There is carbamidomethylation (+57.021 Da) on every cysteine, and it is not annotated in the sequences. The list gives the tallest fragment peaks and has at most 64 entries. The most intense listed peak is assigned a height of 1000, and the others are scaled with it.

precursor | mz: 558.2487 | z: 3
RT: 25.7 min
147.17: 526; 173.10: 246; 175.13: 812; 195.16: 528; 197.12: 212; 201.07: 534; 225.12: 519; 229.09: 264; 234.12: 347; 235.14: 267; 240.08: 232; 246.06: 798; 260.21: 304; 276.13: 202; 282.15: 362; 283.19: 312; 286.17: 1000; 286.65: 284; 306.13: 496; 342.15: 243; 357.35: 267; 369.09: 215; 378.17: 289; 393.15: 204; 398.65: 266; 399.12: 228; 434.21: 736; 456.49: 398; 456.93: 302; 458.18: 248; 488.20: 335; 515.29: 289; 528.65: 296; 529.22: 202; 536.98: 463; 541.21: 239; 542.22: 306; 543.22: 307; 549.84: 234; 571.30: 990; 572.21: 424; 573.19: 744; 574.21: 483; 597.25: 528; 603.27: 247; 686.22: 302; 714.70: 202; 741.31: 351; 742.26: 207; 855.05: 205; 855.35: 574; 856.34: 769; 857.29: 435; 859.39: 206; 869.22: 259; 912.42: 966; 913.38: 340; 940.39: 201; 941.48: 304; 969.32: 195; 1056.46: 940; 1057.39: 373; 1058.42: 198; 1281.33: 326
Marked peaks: y1 175.13; y2 306.13; y3 434.21; y4 571.30; y4²⁺ 286.17; y5 686.22; y7 912.42; y7²⁺ 456.93; y9 1056.46; y9²⁺ 528.65; y10²⁺ 597.25; y10³⁺ 398.65; y12²⁺ 714.70; b2 246.06; b3 393.15; b3²⁺ 197.12; b2-NH3 229.09; b9-H2O 969.32; y4 M+1 572.21; y7 M+1 913.38; y9 M+1 1057.39
Candidates:
* MNFSHGSPEDHKMR (prob. 99%)
Bonds covered: 10 of 13
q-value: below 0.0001

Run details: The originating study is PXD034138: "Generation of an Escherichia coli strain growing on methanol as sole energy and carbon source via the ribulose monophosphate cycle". Organism: Escherichia coli. The sample: material: cells. Protease: trypsin. MS/MS acquired on Orbitrap Fusion Lumos. Low-resolution MS/MS; allow 0.5 m/z on fragment masses.